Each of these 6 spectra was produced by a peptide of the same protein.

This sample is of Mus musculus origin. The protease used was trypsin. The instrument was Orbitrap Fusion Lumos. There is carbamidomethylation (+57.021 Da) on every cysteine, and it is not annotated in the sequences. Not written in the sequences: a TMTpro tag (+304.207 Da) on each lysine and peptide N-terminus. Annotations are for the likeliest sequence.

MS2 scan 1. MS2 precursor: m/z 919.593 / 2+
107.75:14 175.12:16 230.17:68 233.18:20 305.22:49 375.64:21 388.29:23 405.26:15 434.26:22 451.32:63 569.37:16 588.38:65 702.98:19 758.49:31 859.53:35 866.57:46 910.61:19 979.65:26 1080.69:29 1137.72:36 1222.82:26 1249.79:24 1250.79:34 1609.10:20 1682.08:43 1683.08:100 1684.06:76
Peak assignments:
y1	451.32
y2	588.38
y4	758.49
y5	859.53
y7++	702.98
b1	434.26
b2	866.57
b3	979.65
b4	1080.69
b5	1137.72
b5++	569.37
b6	1250.79
cleaved tag	305.22
Top candidate: EKLTGLHK 0.99

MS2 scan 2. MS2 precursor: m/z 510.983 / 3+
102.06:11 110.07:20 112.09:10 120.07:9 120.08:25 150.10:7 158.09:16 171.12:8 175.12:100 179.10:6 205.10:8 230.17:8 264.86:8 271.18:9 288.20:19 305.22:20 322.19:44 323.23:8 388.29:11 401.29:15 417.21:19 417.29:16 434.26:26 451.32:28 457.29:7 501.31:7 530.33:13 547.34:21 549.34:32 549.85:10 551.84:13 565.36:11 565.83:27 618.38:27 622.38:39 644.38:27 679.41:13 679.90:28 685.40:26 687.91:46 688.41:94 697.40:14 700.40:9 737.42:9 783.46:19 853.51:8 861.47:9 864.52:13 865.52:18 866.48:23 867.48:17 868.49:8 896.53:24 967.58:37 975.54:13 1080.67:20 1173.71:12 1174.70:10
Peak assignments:
y1	175.12
y2	288.20
y3	401.29
y4	530.33
y5	644.38
y7++	457.29
y9++	549.34
b1	434.26
b2	547.34
b3	618.38
b6++	501.31
b7++	565.83
b8++	622.38
y1-NH3	158.09
y2-NH3	271.18
y6-NH3	783.46
y7-NH3	896.53
y8-NH3	967.58
y9-NH3	1080.67
immonium E	102.06
immonium R-NH3	112.09
cleaved tag	305.22
Top candidate: ELALRNELIR 0.99

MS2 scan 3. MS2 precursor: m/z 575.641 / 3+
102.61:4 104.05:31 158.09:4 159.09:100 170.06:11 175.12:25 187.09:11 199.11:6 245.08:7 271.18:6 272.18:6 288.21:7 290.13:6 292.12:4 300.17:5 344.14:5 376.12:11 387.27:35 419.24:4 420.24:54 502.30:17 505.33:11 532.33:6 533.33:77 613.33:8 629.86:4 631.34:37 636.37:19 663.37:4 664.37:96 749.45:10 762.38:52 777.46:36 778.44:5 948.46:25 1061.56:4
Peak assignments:
y1	175.12
y2	288.21
y3	387.27
y4	502.30
y5	631.34
y6	762.38
y7	948.46
y8	1061.56
b1	420.24
b2	533.33
b3	664.37
b4	777.46
y1-NH3	158.09
y2-NH3	271.18
y5-H2O	613.33
a2	505.33
a3	636.37
int. ED	245.08
int. LW-CO	272.18
int. LW	300.17
int. MED	376.12
immonium M	104.05
immonium W	159.09
Top candidate: DLMLWMEDVIR 0.99

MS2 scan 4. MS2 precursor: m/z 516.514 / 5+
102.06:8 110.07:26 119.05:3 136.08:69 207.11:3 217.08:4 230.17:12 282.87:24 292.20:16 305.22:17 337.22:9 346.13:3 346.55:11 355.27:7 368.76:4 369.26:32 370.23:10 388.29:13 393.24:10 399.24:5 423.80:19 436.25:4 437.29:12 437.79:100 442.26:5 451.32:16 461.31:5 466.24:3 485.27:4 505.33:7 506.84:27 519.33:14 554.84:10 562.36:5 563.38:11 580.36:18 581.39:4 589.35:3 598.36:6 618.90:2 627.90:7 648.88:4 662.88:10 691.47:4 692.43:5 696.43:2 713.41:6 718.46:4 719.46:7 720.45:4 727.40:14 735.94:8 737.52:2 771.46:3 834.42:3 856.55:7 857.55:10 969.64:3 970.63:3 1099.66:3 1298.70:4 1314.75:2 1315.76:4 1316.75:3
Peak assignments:
y1	451.32
y2	580.36
y3++	506.84
y4++	563.38
y5++	627.90
y6++	692.43
y7++	735.94
y8++	771.46
b1	737.52
b1++	369.26
b2++	437.79
b2+++	292.20
b3++	519.33
b3+++	346.55
b4++	554.84
b4+++	370.23
b5++	598.36
b5+++	399.24
b6++	662.88
b6+++	442.26
b7++	727.40
b7+++	485.27
y2-H2O	562.36
y5-H2O++	618.90
b2-NH3	857.55
b5-H2O++	589.35
int. SE	217.08
int. SEE	346.13
immonium E	102.06
immonium H	110.07
immonium Y	136.08
cleaved tag	305.22
Top candidate: KHYASEEIKEK 0.99

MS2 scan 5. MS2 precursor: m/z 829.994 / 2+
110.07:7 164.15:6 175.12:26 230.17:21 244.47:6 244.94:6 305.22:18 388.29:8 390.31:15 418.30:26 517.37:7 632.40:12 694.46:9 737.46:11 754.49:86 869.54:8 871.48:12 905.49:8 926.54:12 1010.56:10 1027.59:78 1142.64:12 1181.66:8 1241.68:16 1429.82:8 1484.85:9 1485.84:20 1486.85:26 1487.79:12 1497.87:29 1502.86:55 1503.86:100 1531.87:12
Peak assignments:
y1	175.12
y3	754.49
y5	926.54
y6	1027.59
y8	1241.68
b1	418.30
b2	517.37
b3	632.40
b6	905.49
b8	1484.85
y3-NH3	737.46
y6-NH3	1010.56
a1	390.31
cleaved tag	305.22
Top candidate: LVDTGDKFR 0.99

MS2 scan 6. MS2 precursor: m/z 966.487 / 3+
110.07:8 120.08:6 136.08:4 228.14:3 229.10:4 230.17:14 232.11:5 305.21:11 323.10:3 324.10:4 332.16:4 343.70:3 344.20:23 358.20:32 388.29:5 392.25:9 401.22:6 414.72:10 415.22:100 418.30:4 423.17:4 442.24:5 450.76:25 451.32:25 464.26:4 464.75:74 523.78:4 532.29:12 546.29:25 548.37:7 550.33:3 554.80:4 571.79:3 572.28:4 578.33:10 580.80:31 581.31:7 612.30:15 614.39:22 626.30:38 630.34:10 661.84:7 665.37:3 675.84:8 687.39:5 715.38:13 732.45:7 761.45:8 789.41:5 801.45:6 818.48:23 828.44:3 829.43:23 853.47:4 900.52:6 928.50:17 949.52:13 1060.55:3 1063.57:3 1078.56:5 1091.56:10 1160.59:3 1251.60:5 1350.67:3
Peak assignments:
y1	451.32
y2	614.39
y3	761.45
y4	818.48
y5	949.52
y6	1078.56
b1	392.25
b2	578.33
b3	715.38
b3++	358.20
b4	829.43
b4++	415.22
b5	928.50
b5++	464.75
b6	1091.56
b6++	546.29
b7	1251.60
b7++	626.30
b8	1350.67
b8++	675.84
y4-NH3	801.45
y6-H2O	1060.55
a2	550.33
a3	687.39
a6	1063.57
int. IN	228.14
int. NN	229.10
int. YC	324.10
int. VYC	423.17
immonium H	110.07
immonium F	120.08
immonium Y	136.08
cleaved tag	305.21
Top candidate: SWHNVYCVINNQEMGFYK 0.99

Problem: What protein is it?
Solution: Spectrin beta chain, non-erythrocytic 1 (Sptbn1, Q62261).